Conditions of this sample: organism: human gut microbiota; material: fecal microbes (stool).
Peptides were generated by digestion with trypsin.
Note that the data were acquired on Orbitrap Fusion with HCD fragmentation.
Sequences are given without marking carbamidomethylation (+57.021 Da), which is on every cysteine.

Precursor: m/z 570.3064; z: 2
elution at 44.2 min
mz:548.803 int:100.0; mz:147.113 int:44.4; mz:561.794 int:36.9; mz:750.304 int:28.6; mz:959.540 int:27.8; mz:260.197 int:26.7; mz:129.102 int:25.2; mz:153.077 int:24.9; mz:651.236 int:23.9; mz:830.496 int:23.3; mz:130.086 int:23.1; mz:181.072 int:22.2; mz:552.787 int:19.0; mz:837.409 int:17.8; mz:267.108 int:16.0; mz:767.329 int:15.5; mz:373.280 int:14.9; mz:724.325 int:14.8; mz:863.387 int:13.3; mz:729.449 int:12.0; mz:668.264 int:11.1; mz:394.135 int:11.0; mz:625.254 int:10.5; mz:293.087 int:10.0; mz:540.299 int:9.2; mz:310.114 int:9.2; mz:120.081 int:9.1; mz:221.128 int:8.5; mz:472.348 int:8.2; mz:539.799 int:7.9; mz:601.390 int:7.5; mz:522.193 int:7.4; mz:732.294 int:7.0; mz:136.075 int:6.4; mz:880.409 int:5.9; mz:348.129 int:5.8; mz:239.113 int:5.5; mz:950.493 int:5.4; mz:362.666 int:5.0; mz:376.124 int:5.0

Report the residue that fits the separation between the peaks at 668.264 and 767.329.
Delta = 99.065; match: valine (V) (residue mass 99.068).

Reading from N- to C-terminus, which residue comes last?
Lysine [K].

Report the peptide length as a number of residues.
Residue count: 9.

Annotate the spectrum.
y_1	147.113
y_2	260.197
y_3	373.280
y_4	472.348
y_5	601.390
y_6	729.449
y_7	830.496
y_8	959.540
b_1	181.072
b_2	310.114
b_5	668.264
b_6	767.329
b_7	880.409
y_1-H2O	129.102
y_1-NH3	130.086
b_4-NH3	522.193
b_5-NH3	651.236
b_6-NH3	750.304
b_7-NH3	863.387
a_1	153.077
precursor-NH3 2+	561.794

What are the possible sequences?
(+43.01)-HETQEVLIK [90%]

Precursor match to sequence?
The calculated m/z equals 570.3064; accordingly, the error equals 0.0 ppm.

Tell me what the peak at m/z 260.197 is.
mz=260.197; ion=y_2; description=the last 2 residues (IK), charge 1+

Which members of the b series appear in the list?
b1, b2, b5, b6 and b7.